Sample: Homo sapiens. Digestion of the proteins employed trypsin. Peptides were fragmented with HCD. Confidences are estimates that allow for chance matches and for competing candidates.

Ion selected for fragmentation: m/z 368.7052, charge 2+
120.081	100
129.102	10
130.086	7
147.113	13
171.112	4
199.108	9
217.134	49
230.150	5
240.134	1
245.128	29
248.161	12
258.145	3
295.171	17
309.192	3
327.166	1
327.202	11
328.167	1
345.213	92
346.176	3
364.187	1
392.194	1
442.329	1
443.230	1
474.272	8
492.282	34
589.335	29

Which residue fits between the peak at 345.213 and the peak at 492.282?
The gap amounts to 147.069; the matching residue is phenylalanine (F) at residue mass 147.068.

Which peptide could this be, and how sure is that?
FPFPTK
Certainty: 0.99
Close rivals: none

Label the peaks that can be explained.
imm(F) (120.08), y1-H2O (129.10), y1-NH3 (130.09), y1 (147.11), internal-PT-CO (171.11), internal-PT (199.11), a2 (217.13), y2-H2O (230.15), b2 (245.13), y2 (248.16), y5²⁺ (295.17), y3-H2O (327.20), internal-FPT-H2O (328.17), y3 (345.21), internal-FPT (346.18), b3 (392.19), internal-PFPT (443.23), y4-H2O (474.27), y4 (492.28), y5 (589.34)

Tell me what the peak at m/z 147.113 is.
For m/z 147.113, the assignment is y1: the last residue (K), charge 1+.

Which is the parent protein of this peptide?
AF4/FMR2 family member 1 (AFF1, P51825), residues 385 to 390; number of other genes with the same peptide: 1.

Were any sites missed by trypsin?
It has none.

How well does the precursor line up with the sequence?
theoretical_mz=368.7051; error=+0.4 ppm.